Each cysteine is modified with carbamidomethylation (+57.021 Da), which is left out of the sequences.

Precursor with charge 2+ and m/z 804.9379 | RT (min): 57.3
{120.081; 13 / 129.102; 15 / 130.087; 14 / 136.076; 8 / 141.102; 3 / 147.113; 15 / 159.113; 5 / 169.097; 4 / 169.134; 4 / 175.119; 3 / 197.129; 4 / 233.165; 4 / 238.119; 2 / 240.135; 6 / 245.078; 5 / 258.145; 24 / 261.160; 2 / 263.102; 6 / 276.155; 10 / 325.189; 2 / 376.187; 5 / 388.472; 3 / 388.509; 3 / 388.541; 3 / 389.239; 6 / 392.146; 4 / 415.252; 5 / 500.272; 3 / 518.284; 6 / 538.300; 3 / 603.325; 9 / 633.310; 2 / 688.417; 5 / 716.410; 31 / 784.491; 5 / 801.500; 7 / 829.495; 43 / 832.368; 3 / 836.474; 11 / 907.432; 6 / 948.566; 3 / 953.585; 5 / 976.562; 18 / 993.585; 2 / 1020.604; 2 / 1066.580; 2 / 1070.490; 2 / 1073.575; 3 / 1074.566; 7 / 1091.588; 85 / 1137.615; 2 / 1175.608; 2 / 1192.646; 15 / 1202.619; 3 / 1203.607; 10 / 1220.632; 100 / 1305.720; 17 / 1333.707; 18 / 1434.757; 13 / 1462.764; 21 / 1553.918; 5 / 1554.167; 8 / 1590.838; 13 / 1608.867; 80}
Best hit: RPYSVILFDEIEK (very strong)
Monoisotopic mass: 1607.8559 Da; Precursor mass error: +3.3 ppm; Matched intensity: 85%; Observed mass: 1607.861 Da; Order taken from the database: R1-Y3, S4-V5
Fragment annotation: 1220.63 -> b10, 1091.59 -> b9, 1608.87 -> precursor, 829.50 -> b7, 716.41 -> b6, 258.15 -> y2-H2O, 1462.76 -> b12, 976.56 -> b8, 1333.71 -> b11, 1305.72 -> a11, 129.10 -> y1-H2O, 147.11 -> y1, 1192.65 -> y10, 130.09 -> y1-NH3, 1434.76 -> y12-H2O, 120.08 -> imm(F), 276.16 -> y2, 1203.61 -> b10-NH3, 603.33 -> b5, 136.08 -> imm(Y), 1074.57 -> b9-NH3, 801.50 -> a7, 389.24 -> y3, 518.28 -> y4, 263.10 -> internal-FD, 376.19 -> internal-LFD, 415.25 -> b7++, 688.42 -> a6, 245.08 -> internal-DE, 233.17 -> internal-LF-CO, 392.15 -> internal-FDE, 500.27 -> y4-H2O, 1073.58 -> b9-H2O, 1202.62 -> b10-H2O, 948.57 -> a8, 633.31 -> y5, 261.16 -> internal-LF

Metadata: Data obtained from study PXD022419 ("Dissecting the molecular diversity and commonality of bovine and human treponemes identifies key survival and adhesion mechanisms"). Conditions of this sample: organism: Treponema phagedenis; material: cell pellet. Digestion: trypsin. Instrument for these spectra: Q Exactive.